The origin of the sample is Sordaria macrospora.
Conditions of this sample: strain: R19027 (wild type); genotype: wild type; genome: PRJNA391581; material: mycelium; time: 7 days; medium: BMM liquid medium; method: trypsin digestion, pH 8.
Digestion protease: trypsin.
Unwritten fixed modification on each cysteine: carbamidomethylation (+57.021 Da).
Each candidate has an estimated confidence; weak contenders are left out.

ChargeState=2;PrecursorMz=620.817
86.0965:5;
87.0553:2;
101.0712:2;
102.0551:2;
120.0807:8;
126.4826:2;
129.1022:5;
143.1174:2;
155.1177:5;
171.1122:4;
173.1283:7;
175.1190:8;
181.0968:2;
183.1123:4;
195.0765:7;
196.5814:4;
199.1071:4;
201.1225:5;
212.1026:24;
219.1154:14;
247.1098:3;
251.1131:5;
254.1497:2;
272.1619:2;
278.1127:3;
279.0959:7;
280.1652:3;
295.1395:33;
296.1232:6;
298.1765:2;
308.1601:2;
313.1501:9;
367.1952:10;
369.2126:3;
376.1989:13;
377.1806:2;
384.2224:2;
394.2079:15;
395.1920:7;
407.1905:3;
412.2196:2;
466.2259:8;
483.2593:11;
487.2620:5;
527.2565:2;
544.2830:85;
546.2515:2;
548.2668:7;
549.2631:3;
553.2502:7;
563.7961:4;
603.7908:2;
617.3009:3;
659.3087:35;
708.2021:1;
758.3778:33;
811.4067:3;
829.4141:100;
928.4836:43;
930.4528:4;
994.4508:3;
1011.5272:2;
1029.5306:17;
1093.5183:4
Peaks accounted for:
ion	m/z
y1 +R	175.12
y4 +PSQ	487.26
y5 +G	544.28
y6 +D	659.31
y7 +V	758.38
y8 +A	829.41
y9 +V	928.48
y10 +T	1029.53
y11²⁺ +P	563.80
b2 +NP	212.10
b3 +T	313.15
b4 +V	412.22
b5 +A	483.26
y5-NH3	527.26
y8-H2O	811.41
y10-H2O	1011.53
b2-NH3	195.08
b3-H2O	295.14
b3-NH3	296.12
b4-H2O	394.21
b4-NH3	395.19
b5-NH3	466.23
a1	87.06
a4	384.22
int VA-CO	143.12
int VA	171.11
int TV-CO	173.13
int PT-H2O	181.10
int TV-H2O	183.11
int PT	199.11
int TV	201.12
int TVA-H2O	254.15
int TVA	272.16
int PTV-H2O	280.17
int PTV	298.18
int PTVA	369.21
Imm-Q	101.07
Likeliest peptide: NPTVAVDGPSQR (99%)
Molecular formula: C51H85N17O19; Theoretical neutral mass: 1239.6208 Da; Matched intensity: 80%; Cleavages seen: 9 of 11; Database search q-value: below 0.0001; From protein: Uncharacterized protein (SMACR_00634, A0A8S8ZTG5); Residues: 617-628; Measured neutral mass: 1239.619 Da; Order not shown by the fragments: P9-Q11